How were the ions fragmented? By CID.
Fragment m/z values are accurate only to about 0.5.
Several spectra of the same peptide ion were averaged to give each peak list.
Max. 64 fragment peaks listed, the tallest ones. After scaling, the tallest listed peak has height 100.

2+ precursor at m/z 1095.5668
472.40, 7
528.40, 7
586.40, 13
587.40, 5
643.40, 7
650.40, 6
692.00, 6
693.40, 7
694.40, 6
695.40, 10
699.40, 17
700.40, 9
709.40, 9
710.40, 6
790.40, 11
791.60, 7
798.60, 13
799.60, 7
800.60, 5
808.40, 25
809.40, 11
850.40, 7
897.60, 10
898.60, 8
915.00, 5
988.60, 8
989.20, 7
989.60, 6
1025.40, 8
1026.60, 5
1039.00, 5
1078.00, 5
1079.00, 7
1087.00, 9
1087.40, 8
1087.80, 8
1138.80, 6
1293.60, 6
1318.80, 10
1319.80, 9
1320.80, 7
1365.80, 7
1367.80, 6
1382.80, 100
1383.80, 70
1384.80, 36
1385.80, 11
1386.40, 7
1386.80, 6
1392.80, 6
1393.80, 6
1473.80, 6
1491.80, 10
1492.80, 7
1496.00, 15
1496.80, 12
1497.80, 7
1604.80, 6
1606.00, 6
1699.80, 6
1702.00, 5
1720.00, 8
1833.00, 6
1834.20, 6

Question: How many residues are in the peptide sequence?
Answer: 19 residues long.

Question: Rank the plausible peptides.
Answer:
1) VDFEGFLPM(+15.99)LQVVINNPNK, very strong, 99%

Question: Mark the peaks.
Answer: y4 472.40; y5 586.40; y5+i 587.40; y11(2+) 643.40; y12(2+) 692.00; b6 695.40; y6 699.40; y6+i 700.40; b7-18 790.40; b7-18+i 791.60; y7 798.60; y7+i 799.60; b7 808.40; b7+i 809.40; y8 897.60; y16(2+) 915.00; y17(2+) 988.60; prec-17(2+) 1087.40; y10 1138.80; b11 1293.60; y12-17 1365.80; y12 1382.80; y12+i 1383.80; b12 1392.80; b12+i 1393.80; b13-18 1473.80; b13 1491.80; b13+i 1492.80; y13 1496.00; y13+i 1496.80; b14 1604.80; b14+i 1606.00; b15-17 1702.00; b16 1833.00; b16+i 1834.20

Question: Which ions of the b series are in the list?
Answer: b6, b7, b11, b12, b13, b14 and b16.

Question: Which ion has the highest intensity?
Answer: m/z 1382.80 corresponds to y12, i.e. the last 12 residues (PMLQVVINNPNK), charge 1+.